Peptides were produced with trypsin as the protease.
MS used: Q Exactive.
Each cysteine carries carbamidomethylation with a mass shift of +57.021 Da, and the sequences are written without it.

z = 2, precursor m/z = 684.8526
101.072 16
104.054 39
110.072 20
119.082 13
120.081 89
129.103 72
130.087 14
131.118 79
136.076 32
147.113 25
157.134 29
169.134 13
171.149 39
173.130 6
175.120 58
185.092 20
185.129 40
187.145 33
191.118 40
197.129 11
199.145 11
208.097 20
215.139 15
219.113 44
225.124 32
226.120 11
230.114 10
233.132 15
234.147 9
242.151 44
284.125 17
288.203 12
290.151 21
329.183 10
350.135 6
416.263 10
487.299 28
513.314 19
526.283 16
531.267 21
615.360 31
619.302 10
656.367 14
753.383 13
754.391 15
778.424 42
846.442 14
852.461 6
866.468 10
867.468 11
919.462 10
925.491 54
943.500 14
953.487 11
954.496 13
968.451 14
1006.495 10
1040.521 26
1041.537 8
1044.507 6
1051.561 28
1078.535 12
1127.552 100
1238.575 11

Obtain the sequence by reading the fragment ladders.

With a charge of 2+, the precursor at m/z 684.8526 amounts to 1367.691 Da as a neutral molecule.

y ions, from the C-terminus, starting at water plus a proton (19.018):
y1 175.120: +156.102 = R
y2 288.203: +113.083 = L/I
y3 416.263: +128.060 = Q
y4 487.299: +71.036 = A
y5 615.360: +128.061 = Q
y6 778.424: +163.064 = Y
y7 925.491: +147.067 = F
y8 1040.521: +115.030 = D
y9 1127.552: +87.031 = S
Intact peptide (MH+) less the final y ion: 241.15 = a gap consistent with L/I + Q

Start at 1.007 (a proton) and follow the b series from the N-terminus:
b2 242.151: +241.144 = a gap consistent with L/I + Q
b3 329.183: +87.032 = S

Reading, N- to C-terminus: [241.144]SDFYQAQLR (unresolved stretches are given as masses). L stands for leucine or isoleucine, which have the same mass.

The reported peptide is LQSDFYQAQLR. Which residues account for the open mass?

241.144 Da is LQ, whose residues add up to 241.143.
Peptide mass: 1367.683 Da (calculated).

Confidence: secure, 99%
Interpreted peaks:
m/z 101.072: immonium Q
m/z 120.081: immonium F
m/z 136.076: immonium Y
m/z 175.120: y1+
m/z 225.124: b2-NH3+
m/z 242.151: b2+
m/z 288.203: y2+
m/z 329.183: b3+
m/z 350.135: internal SDF
m/z 416.263: y3+
m/z 487.299: y4+
m/z 615.360: y5+
m/z 619.302: y10-H2O++
m/z 778.424: y6+
m/z 925.491: y7+
m/z 1040.521: y8+
m/z 1127.552: y9+
m/z 1238.575: y10-NH3+